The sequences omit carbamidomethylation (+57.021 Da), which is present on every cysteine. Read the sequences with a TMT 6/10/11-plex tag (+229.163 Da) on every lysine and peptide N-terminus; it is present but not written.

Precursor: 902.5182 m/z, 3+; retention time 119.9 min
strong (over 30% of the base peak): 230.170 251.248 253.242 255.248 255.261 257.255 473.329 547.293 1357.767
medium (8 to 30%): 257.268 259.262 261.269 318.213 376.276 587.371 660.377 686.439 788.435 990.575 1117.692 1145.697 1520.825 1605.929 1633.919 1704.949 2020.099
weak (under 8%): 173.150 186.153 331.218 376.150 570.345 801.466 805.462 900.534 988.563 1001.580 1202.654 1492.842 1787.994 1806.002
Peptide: TTDIQKPDYLATVDVNPK [0.99]
Modified residues: only the fixed ones
Mass error: +2.7 ppm
Bond coverage: 15 of 17
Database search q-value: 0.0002
From protein: Methanethiol oxidase (A0A3Q2CXJ8)
Residues: 34-51
Protein's organism: Cyprinodon variegatus
Measured neutral mass: 2704.533 Da
Residues whose order the peaks leave open: T2-D3, P7-D8
Ions assigned: tag ion at 230.170, b1 at 331.218, PDY internal at 376.150, y1 at 376.276, y2 at 473.329, b3 at 547.293, y3-NH3 at 570.345, y3 at 587.371, b4 at 660.377, y4 at 686.439, b5 at 788.435, y5 at 801.466, y6 at 900.534, y7 at 1001.580, a6 at 1117.692, b6 at 1145.697, b8 at 1357.767, a9 at 1492.842, b9 at 1520.825, a10 at 1605.929, b10 at 1633.919, b11 at 1704.949, b12-H2O at 1787.994, b12 at 1806.002, b14 at 2020.099

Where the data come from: Source species: Cyprinodon variegatus. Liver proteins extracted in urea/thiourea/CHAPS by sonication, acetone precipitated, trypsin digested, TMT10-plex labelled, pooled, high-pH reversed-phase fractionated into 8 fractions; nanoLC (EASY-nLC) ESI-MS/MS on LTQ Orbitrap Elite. Experimental condition: run type: fraction series; material: liver; sex: male; TMT mix: 5 ethinyl estradiol 100 ng/L pools and 5 solvent control (DMSO) pools; time: 7 days exposure. Enzymatic digestion was performed using trypsin. Measurements were performed with LTQ Orbitrap Elite as the instrument.